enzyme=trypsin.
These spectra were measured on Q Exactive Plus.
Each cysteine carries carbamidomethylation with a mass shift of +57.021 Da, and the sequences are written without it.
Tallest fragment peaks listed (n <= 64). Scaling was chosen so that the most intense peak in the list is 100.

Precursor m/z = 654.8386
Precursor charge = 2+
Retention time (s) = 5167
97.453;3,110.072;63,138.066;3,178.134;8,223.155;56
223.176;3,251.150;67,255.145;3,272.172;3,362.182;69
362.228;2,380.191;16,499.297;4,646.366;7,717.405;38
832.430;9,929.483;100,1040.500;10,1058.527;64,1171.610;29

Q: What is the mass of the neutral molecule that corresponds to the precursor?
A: The calculation (m/z − 1.00728) × 2 returns 1307.663 Da.

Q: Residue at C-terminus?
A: The residue is arginine (R).

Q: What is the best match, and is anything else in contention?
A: HLEPDAFGGLPR, probability 99%

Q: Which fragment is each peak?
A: y9 at 929.48 | b3-H2O at 362.18 | b2 at 251.15 | y10 at 1058.53 | immonium H at 110.07 | a2 at 223.16 | y7 at 717.41 | y11 at 1171.61 | b3 at 380.19 | y8 at 832.43 | y6 at 646.37 | y5 at 499.30 | y2 at 272.17 | y2-NH3 at 255.15

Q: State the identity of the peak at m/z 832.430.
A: m/z 832.430 is assigned as y8, that is, the last 8 residues (DAFGGLPR), charge 1+.

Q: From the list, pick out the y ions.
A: y2, y5, y6, y7, y8, y9, y10 and y11.

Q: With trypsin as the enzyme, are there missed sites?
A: No site was missed.

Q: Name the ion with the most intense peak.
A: The peak at m/z 929.483 comes from y9, that is, the last 9 residues (PDAFGGLPR), charge 1+.